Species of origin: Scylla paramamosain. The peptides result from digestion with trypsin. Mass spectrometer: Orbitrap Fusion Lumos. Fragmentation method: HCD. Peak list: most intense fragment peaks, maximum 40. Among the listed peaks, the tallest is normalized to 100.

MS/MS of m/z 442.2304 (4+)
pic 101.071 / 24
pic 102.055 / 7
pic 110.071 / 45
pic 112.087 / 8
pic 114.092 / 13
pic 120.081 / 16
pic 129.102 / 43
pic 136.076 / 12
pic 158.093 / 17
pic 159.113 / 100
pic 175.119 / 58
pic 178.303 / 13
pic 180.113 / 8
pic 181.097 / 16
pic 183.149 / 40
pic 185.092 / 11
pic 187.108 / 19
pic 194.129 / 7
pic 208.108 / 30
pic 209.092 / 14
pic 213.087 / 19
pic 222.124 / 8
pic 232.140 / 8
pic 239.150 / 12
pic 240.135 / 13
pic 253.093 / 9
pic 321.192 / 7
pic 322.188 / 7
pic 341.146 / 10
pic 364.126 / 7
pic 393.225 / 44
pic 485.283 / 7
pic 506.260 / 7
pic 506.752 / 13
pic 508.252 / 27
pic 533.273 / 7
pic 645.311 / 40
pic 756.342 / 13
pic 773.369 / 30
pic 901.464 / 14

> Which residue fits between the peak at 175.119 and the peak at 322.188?
The gap equals 147.069 and corresponds to phenylalanine (F), which has a residue mass of 147.068.

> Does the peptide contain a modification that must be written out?
No.

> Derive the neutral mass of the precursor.
Evaluating 4 × (m/z − 1.00728) gives 1764.892 Da.

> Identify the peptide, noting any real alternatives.
SVQPIPDQKQHDAFR
Est. probability: 99%
Lower-ranked matches: none found

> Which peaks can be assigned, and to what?
159.113  a2
175.119  y1
110.071  immonium H
393.225  y3
645.311  y5
773.369  y6
508.252  y4
101.071  immonium Q
213.087  internal PD
187.108  b2
158.093  y1-NH3
120.081  immonium F
901.464  y7
756.342  y6-NH3
506.752  y8-NH3^2
185.092  internal PD-CO
341.146  internal PDQ
253.093  internal HD
112.087  immonium R-NH3
506.260  y8-H2O^2
322.188  y2